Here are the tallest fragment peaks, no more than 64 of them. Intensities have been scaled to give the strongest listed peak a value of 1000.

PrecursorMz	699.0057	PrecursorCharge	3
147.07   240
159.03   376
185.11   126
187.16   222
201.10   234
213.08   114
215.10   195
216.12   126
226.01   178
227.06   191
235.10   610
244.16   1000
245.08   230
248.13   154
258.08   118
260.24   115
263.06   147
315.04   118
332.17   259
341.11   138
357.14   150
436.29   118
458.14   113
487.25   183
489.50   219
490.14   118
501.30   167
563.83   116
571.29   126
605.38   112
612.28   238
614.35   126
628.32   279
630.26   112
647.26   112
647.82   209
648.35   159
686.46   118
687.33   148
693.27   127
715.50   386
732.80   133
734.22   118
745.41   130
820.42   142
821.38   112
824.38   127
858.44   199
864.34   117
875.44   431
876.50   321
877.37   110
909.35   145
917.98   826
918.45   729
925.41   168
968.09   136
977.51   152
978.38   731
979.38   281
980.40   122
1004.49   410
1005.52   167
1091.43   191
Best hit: ASSKIC(+57.02)SEDIEC(+57.02)SGLTIPK
Estimated confidence: confident, 99%
Next best: none found
Calculated mass: 2093.9973 Da; Explained intensity: 43%; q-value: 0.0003; Taxon: Homo sapiens; Order not shown by the fragments: A1-S2, K4-I5, S7-D9, T16-I17
Assignments: 147.07 (y1) | 159.03 (b2) | 227.06 (y2-NH3) | 244.16 (y2) | 357.14 (y3 or b4-NH3) | 458.14 (y4) | 487.25 (b5) | 490.14 (b9++) | 571.29 (y5) | 628.32 (y6) | 630.26 (b6-NH3) | 647.26 (b6) | 693.27 (precursor-H2O+++) | 715.50 (y7) | 734.22 (b7 or b13++) | 858.44 (y8-NH3) | 875.44 (y8) | 925.41 (y16++) | 978.38 (b9) | 979.38 (b9 isotope) | 1004.49 (y9) | 1005.52 (y9 isotope) | 1091.43 (b10)

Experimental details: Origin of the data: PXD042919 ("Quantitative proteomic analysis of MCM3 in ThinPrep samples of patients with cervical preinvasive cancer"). The sample derives from Homo sapiens. Sample details: material: cervical cytology cells (ThinPrep liquid-based sample); method: Orbitrap Fusion, DDA. The proteins were cleaved with trypsin. The fragment scans are low resolution (about ±0.5 m/z).